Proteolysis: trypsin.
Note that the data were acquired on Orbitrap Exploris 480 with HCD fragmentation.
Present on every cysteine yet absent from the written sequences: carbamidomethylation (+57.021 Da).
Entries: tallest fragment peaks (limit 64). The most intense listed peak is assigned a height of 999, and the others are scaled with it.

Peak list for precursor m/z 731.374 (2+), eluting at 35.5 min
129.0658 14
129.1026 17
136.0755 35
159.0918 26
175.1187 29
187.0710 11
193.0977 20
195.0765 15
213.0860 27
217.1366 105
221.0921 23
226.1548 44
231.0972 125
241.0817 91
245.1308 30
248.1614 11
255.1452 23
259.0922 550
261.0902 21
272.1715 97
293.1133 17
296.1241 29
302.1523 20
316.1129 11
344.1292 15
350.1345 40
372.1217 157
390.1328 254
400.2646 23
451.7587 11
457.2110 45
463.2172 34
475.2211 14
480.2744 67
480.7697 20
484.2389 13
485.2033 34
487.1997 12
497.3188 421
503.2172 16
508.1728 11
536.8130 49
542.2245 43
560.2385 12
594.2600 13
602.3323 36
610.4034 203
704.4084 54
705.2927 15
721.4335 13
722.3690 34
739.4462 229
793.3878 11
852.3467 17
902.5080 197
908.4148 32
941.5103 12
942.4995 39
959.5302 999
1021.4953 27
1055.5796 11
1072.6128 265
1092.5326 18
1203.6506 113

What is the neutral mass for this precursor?
The neutral mass is 1460.733 Da, from (m/z − 1.00728) × 2.

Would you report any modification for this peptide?
No.

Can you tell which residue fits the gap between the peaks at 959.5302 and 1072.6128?
For a gap of 113.0826, the match is leucine or isoleucine (L/I), with residue mass 113.0841.

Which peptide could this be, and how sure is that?
EEMIGYEIPKPR
ID confidence: 0.99

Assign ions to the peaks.
ion	m/z
imm. Y	136.0755
y1+	175.1187
GY-CO internal	193.0977
MI-CO internal	217.1366
GY internal	221.0921
PK internal	226.1548
a2+	231.0972
b2-H2O+	241.0817
MI internal	245.1308
y2-NH3+	255.1452
b2+	259.0922
EM internal	261.0902
y2+	272.1715
YE internal	293.1133
MIG internal	302.1523
GYE internal	350.1345
b3-H2O+	372.1217
b3+	390.1328
y3+	400.2646
y7++	451.7587
IGYE internal	463.2172
a4+	475.2211
b4-H2O+	485.2033
y4+	497.3188
b4+	503.2172
y9++	536.8130
b5-H2O+	542.2245
b5+	560.2385
y10++	602.3323
y5+	610.4034
b6-H2O+	705.2927
y6-H2O+	721.4335
prec-H2O++	722.3690
y6+	739.4462
b7+	852.3467
y7+	902.5080
y8-NH3+	942.4995
y8+	959.5302
y9-NH3+	1055.5796
y9+	1072.6128
y10+	1203.6506